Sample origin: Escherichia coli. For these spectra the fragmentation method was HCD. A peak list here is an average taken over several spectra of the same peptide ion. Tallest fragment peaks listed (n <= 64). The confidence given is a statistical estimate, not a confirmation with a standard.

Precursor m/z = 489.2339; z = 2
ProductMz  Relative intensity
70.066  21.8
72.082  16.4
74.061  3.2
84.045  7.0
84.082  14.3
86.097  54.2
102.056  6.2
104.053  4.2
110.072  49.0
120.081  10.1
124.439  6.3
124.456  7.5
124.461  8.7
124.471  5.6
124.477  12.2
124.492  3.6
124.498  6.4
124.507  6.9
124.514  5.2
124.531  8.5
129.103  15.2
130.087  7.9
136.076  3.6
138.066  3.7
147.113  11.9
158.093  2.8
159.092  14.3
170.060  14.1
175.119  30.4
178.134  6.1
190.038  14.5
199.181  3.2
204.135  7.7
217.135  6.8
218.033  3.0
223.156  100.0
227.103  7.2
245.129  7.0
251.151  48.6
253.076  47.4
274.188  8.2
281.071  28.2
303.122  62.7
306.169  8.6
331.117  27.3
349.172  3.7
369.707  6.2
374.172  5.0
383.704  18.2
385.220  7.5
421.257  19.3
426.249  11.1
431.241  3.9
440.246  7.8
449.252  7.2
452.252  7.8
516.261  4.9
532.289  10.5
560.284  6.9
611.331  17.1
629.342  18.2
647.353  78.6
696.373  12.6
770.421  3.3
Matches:
1) H[Phospho]IPEFVR | 99%
Modifications: phosphorylation on H1
Molecular formula: C42H65N12O13P
Monoisotopic mass: 976.4532 Da
Intensity explained: 46%
Species: Escherichia coli
Explained peaks: 70.07 is immonium P; 72.08 is immonium V; 84.05 is immonium E-H2O; 86.10 is immonium L/I; 102.06 is immonium E; 110.07 is immonium H; 120.08 is immonium F; 158.09 is y1-NH3; 175.12 is y1; 190.04 is a1; 227.10 is int(PE); 274.19 is y2; 303.12 is a2; 331.12 is b2; 374.17 is int(PEF); 421.26 is y3; 440.25 is precursor-H3PO4 2+; 532.29 is y4-H2O; 629.34 is y5-H2O; 647.35 is y5